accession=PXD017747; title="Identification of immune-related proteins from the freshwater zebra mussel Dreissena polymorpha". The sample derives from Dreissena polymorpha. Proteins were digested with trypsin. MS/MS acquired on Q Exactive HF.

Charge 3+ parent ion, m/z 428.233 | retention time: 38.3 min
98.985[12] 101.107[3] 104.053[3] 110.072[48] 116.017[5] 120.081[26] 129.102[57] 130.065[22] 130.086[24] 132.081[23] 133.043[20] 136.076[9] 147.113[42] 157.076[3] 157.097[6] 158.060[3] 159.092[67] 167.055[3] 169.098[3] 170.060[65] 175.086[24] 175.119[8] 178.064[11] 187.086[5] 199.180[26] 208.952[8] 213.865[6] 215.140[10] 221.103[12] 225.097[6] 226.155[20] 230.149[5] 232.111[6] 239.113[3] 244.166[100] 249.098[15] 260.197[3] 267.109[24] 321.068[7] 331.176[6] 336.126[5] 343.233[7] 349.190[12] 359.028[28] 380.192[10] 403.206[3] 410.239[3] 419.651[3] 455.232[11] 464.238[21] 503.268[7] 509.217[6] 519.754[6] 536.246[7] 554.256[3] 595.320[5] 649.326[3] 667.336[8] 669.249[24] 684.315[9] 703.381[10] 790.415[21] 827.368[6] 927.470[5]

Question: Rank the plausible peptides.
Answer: LLEHSSLC(+57.02)VPK, firm

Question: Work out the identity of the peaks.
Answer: 147.11 (y1 +K); 244.17 (y2 +P); 343.23 (y3 +V); 503.27 (y4 +C(+57.02)); 703.38 (y6 +SL); 790.42 (y7 +S); 927.47 (y8 +H); 464.24 (y8 2+); 667.34 (b6); 129.10 (y1-H2O); 130.09 (y1-NH3); 226.16 (y2-H2O); 455.23 (y8-H2O 2+); 519.75 (y9-H2O 2+); 649.33 (b6-H2O); 199.18 (a2); 380.19 (int(LEH)); 101.11 (imm(K)); 110.07 (imm(H)); 133.04 (imm(C(cam)))

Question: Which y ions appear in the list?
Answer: y1, y2, y3, y4, y6, y7 and y8.

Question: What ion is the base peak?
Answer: m/z 244.166 represents y2, namely the last 2 residues (PK), charge 1+.

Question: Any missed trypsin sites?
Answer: None were missed.

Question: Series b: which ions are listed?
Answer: b6.